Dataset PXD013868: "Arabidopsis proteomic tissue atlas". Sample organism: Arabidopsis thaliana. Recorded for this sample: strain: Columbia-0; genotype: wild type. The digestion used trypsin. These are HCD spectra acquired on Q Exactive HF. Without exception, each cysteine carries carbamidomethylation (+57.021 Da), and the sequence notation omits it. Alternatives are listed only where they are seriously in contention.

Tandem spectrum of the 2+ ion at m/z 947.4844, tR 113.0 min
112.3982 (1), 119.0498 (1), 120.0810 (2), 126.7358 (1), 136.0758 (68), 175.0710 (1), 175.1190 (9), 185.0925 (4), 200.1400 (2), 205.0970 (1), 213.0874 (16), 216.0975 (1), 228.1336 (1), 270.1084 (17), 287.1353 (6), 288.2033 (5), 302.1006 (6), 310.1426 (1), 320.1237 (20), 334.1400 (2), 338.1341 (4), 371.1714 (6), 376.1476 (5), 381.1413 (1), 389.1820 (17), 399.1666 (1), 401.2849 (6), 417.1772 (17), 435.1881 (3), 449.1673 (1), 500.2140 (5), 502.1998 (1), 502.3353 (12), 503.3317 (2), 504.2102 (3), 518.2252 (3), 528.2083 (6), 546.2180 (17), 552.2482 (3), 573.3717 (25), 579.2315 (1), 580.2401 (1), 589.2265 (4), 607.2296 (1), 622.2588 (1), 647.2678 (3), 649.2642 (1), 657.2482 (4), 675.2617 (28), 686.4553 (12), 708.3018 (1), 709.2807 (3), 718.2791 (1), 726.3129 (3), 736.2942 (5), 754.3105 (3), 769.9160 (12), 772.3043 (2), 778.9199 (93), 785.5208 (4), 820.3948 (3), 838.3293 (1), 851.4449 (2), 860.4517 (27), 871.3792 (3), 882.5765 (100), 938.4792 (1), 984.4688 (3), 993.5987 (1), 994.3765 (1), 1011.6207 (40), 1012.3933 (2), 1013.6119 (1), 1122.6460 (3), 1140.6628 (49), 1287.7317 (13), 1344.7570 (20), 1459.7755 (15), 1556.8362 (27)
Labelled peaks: y1 = 175.1190, y2 = 288.2033, y3 = 401.2849, y4 = 502.3353, y5 = 573.3717, y6 = 686.4553, y7 = 785.5208, y8 = 882.5765, y9 = 1011.6207, y10 = 1140.6628, y11 = 1287.7317, y12 = 1344.7570, y13 = 1459.7755, y14 = 1556.8362, y14++ = 778.9199, y15++ = 860.4517, b2 = 175.0710, b3 = 338.1341, b4 = 435.1881, b7 = 754.3105, b9 = 1012.3933, y10-H2O = 1122.6460, y14-H2O++ = 769.9160, y15-H2O++ = 851.4449, b3-H2O = 320.1237, b4-H2O = 417.1772, b6-H2O = 589.2265, b7-H2O = 736.2942, b9-H2O = 994.3765, a3 = 310.1426, a7 = 726.3129, prec-H2O++ = 938.4792, int(PD-CO) = 185.0925, int(GF) = 205.0970, int(PD) = 213.0874, int(PDG) = 270.1084, int(GFE) = 334.1400, int(YPD) = 376.1476, int(DGFE) = 449.1673, int(PDGFE) = 546.2180, int(PDGFEE) = 675.2617, immonium F = 120.0810, immonium Y = 136.0758
Ranking:
* SSYPDGFEEPVIATLLR | confident, 99%
Chemical formula: C86H132N20O28
Precursor error: +1.2 ppm
Share of listed intensity explained: 87%
Bonds covered: 15 of 16
Measured neutral mass: 1892.954 Da
Order taken from the database: none